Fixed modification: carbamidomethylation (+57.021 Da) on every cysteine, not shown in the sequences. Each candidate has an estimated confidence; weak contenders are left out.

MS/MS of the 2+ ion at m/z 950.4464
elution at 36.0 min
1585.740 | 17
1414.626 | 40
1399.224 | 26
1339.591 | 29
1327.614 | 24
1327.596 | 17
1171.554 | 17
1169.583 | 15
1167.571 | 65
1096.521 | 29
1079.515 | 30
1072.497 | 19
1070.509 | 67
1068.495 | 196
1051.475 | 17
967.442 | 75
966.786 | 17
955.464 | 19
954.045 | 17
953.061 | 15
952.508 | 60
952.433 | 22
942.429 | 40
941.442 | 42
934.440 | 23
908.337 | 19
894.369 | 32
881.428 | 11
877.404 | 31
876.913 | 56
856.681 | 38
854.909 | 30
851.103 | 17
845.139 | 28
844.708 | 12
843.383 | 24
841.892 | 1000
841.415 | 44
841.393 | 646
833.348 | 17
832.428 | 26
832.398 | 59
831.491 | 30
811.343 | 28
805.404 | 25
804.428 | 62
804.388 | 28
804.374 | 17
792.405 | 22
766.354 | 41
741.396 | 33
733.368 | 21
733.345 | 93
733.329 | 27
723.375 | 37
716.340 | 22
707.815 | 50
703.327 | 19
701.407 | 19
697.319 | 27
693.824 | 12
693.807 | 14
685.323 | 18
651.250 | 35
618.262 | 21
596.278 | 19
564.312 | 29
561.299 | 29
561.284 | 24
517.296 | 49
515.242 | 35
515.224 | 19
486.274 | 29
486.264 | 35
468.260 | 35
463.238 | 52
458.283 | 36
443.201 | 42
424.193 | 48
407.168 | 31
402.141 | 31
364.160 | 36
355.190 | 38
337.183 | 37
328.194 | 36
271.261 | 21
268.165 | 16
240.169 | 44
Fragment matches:
* 268.165 = internal PGL
* 468.260 = b5-H2O
* 486.274 = b5
* 515.224 = internal PGLSC
* 561.299 = y4
* 707.815 = y12++
* 733.329 = b7
* 733.345 = y6
* 804.388 = y7
* 832.398 = b8
* 841.393 = y15++
* 841.892 = y15++ isotope
* 876.913 = y16++
* 941.442 = precursor-H2O++
* 967.442 = y8
* 1051.475 = y9-NH3
* 1068.495 = y9
* 1096.521 = b10
* 1327.596 = y11
* 1339.591 = b13
* 1414.626 = y12
Suggested sequence: FAPGLSCVTYAGDKEER [very high]
Theoretical neutral mass: 1898.8833 Da | Cleavages seen: 10 of 16 | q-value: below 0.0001 | Protein: Chromodomain-helicase-DNA-binding protein 1-like (CHD1L, Q86WJ1) | Location: 117-133 | Organism: Homo sapiens | Neutral mass: 1898.878 Da

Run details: The sample derives from Homo sapiens. Sample conditions: material: esophagogastric junction tissue. Digestion was done with trypsin. What were the spectra measured on? autoflex.